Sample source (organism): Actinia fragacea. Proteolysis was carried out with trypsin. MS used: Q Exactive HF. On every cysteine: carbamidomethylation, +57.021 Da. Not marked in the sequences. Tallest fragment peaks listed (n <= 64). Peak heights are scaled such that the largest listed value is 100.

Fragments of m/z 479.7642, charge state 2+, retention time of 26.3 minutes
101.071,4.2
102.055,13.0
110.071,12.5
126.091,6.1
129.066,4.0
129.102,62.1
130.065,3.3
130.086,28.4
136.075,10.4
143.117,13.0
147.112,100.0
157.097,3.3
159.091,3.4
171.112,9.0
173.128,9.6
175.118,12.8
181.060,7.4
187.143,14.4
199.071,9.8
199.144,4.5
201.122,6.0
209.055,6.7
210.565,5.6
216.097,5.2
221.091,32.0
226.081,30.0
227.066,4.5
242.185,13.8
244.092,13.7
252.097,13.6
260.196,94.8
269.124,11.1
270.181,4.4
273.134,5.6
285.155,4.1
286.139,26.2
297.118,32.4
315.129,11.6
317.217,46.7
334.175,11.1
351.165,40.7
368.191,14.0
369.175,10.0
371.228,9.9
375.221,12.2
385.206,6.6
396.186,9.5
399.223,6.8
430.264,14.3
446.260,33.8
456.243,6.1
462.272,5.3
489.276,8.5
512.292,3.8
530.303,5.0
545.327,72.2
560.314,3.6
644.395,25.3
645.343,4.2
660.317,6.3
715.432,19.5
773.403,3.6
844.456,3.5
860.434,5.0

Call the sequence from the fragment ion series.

The precursor at m/z 479.7642, charge 2+, has a neutral mass of 957.514 Da.

Reading the y ions from the C-terminus, with water plus a proton (19.018) as the start:
y1 147.112: +128.094 = K
y2 260.196: +113.084 = L/I
y3 375.221: +115.025 = D
y4 446.260: +71.039 = A
y5 545.327: +99.067 = V
y6 644.395: +99.068 = V
y7 715.432: +71.037 = A
Mass difference, last y ion to MH+: 243.09 = a gap that could be D + Q, or E + N, or G + W

Reading from the N-terminal end, the b series starts at a proton (1.007):
b2 244.092: +243.085 = a gap that could be D + Q, or E + N, or G + W
b3 315.129: +71.037 = A

Together the steps give <243.085>AVVADLK, with each open stretch written as its mass. Read L as L or I.

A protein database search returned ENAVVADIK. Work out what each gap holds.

243.085 Da is EN, whose residues add up to 243.086.
Calculated mass 957.513 Da; observed 957.514 Da.

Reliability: confident, 99%
Peak annotations:
y1: 147.112
y2: 260.196
y3: 375.221
y4: 446.260
y5: 545.327
y6: 644.395
y7: 715.432
b2: 244.092
b3: 315.129
y1-H2O: 129.102
y1-NH3: 130.086
y2-H2O: 242.185
b2-H2O: 226.081
b2-NH3: 227.066
b3-H2O: 297.118
b4-H2O: 396.186
a1: 102.055
a2: 216.097
internal-AV-CO: 143.117
internal-AV: 171.112
internal-VV: 199.144
internal-AVV: 270.181
internal-NAV: 285.155
internal-VAD: 286.139
internal-VVAD: 385.206
internal-VADI: 399.223